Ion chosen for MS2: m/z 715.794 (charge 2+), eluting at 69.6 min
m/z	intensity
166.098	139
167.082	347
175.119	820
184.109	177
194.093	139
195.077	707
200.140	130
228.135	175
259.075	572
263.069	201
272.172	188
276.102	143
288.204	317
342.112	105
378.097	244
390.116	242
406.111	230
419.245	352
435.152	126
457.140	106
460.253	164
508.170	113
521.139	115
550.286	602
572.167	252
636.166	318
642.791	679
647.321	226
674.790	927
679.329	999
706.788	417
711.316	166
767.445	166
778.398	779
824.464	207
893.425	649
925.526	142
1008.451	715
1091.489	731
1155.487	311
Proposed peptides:
#1 QM[+15.9949]M[+15.9949]DDVEMMIR (99%)
Molecular formula: C55H95N15O21S4
Monoisotopic mass: 1429.5710 Da
Backbone bonds with an ion: 9 of 10
Stretches of unproven order: Q1-M2
Matched peaks: 175.119 y1 | 259.075 b2-NH3 | 263.069 int(M[+15.9949]D) | 276.102 b2 | 288.204 y2 | 378.097 int(M[+15.9949]DD) | 406.111 b3-NH3 | 419.245 y3 | 521.139 b4-NH3 | 550.286 y4 | 636.166 b5-NH3 | 679.329 y5 | 706.788 parent-H2O(2+) | 778.398 y6 | 893.425 y7 | 1008.451 y8 | 1091.489 y9-CH4SO | 1155.487 y9

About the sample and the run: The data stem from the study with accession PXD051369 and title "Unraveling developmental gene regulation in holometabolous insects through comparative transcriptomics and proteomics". Derived from Bombyx mori. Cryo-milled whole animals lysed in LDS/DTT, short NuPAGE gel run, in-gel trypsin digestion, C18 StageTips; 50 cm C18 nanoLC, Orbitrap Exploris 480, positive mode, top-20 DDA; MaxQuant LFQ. Sample conditions: material: whole animal; time: pupa, day 3 post-pupation; stage: pupa. Digestion was done with trypsin. MS/MS on Orbitrap Exploris 480, fragmentation by HCD.